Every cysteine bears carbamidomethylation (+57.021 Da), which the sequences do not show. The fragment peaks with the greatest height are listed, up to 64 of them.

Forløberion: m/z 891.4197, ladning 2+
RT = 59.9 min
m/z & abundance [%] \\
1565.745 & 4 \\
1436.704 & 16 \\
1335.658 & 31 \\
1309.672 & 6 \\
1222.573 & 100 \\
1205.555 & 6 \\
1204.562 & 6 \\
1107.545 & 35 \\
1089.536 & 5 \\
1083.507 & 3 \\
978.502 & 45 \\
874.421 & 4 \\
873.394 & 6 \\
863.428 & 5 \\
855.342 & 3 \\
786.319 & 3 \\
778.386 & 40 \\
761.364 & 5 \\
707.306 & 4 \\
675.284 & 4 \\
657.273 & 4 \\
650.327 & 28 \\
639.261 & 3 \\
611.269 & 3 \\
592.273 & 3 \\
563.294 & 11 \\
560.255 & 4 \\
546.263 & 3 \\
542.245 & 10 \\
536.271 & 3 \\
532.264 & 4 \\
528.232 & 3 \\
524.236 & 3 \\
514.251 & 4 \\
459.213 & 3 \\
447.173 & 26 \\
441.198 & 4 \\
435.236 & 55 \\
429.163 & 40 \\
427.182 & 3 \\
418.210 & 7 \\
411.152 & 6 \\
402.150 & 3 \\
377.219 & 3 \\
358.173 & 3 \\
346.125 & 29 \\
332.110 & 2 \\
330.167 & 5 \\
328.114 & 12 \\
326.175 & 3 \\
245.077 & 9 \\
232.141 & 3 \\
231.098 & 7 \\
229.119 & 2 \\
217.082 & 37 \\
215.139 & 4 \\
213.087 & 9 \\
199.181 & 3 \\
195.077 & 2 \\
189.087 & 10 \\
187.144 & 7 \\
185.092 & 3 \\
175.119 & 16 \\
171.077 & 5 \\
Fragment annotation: 175.119 y1; 435.236 y3; 563.294 y4; 650.327 y5; 778.386 y6; 978.502 y8; 1107.545 y9; 1222.573 y10; 1335.658 y11; 1436.704 y12; 1565.745 y13; 217.082 b2; 346.125 b3; 447.173 b4; 560.255 b5; 675.284 b6; 418.210 y3-NH3; 546.263 y4-NH3; 761.364 y6-NH3; 1089.536 y9-H2O; 1204.562 y10-H2O; 1205.555 y10-NH3; 328.114 b3-H2O; 429.163 b4-H2O; 542.245 b5-H2O; 657.273 b6-H2O; 786.319 b7-H2O; 189.087 a2; 532.264 a5; 187.144 internal-TI-CO; 213.087 internal-ET-H2O; 215.139 internal-TI; 229.119 internal-ID; 231.098 internal-ET; 245.077 internal-DE; 330.167 internal-TID; 332.110 internal-DES; 459.213 internal-DETI
Possible sequences:
1. TDETIDESIQSQPYR [0.90]
Modified residues: none
Molecular formula: C74H116N20O31
Calculated mass: 1780.8115 Da
Mass error: +7.5 ppm
Cleavages seen: 11 of 14

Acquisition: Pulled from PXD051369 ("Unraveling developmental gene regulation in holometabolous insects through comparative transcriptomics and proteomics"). Source species: Bombyx mori. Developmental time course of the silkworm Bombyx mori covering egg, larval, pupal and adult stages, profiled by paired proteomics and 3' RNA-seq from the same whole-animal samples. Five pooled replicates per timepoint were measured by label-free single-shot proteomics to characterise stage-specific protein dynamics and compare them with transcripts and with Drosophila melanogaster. The sample: material: whole animal; time: pupa, day 3 post-pupation; stage: pupa. Cleaved with trypsin. These are HCD spectra acquired on Orbitrap Exploris 480.